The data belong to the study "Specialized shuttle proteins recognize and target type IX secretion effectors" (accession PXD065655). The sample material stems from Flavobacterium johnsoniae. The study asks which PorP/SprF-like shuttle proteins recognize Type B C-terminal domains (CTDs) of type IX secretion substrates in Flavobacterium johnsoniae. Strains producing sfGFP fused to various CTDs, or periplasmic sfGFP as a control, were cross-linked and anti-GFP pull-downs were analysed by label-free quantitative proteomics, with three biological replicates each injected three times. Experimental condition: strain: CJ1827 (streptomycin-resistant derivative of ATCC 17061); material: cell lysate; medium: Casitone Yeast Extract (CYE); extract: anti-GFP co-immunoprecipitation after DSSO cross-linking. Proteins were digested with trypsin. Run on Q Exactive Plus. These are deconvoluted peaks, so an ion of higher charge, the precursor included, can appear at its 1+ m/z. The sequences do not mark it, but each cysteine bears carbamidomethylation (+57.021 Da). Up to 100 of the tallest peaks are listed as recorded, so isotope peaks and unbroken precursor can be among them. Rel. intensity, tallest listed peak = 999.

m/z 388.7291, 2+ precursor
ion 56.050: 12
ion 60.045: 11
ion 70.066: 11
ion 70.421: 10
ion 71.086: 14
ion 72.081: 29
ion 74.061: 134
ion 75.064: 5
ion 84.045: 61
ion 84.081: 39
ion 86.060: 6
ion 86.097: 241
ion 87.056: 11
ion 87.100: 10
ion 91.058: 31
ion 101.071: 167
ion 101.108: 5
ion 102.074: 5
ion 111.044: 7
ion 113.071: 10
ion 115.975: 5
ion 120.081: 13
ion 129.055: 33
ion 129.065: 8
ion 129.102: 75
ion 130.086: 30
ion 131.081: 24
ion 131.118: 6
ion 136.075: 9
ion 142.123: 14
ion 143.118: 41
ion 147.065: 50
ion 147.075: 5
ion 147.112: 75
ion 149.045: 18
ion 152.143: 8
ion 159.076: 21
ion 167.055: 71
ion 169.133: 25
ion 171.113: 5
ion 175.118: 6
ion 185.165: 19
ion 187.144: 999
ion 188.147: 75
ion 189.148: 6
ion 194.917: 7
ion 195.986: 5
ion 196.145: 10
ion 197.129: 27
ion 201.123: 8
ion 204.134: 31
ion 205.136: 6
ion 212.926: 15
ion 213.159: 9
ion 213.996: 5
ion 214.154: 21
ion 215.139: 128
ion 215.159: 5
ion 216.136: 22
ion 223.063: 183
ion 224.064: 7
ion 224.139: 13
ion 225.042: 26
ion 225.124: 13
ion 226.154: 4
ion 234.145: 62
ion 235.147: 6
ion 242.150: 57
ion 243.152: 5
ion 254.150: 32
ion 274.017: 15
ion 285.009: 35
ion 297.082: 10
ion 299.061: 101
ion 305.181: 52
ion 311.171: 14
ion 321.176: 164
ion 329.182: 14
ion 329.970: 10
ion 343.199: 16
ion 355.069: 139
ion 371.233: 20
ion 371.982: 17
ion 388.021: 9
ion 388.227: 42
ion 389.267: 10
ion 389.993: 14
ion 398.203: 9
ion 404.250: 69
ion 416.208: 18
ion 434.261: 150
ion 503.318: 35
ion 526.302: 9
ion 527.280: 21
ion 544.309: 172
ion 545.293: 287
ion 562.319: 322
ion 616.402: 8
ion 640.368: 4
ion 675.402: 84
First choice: TLQLSSK
Confidence: very strong
PTMs: none | Molecular formula: C33H61N9O12 | Calculated mass: 775.4440 Da | Explained intensity: 69% | Bonds covered: 6 of 6 | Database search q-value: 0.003 | Order not shown by the fragments: none
Peaks accounted for: 60.05 = Imm-S, 74.06 = a1, 75.06 = a1 iso1, 84.05 = Imm-Q-NH3, 84.08 = Imm-K-NH3, 86.10 = Imm-L/I, 87.10 = Imm-L/I iso1, 101.07 = Imm-Q, 101.11 = Imm-K, 102.07 = Imm-Q iso1, 129.10 = y1-H2O, 130.09 = y1-NH3, 147.11 = y1, 187.14 = a2, 188.15 = a2 iso1, 197.13 = b2-H2O, 201.12 = internal LS, 214.15 = internal LQ-CO, 215.14 = b2, 215.16 = internal LQ-CO iso1, 216.14 = y2-H2O, 234.15 = y2, 235.15 = y2 iso1, 242.15 = internal LQ, 243.15 = internal LQ iso1, 311.17 = internal QLS-H2O, 321.18 = y3, 329.18 = internal QLS, 343.20 = b3, 434.26 = y4, 544.31 = y5-H2O, 545.29 = y5-NH3, 562.32 = y5, 675.40 = y6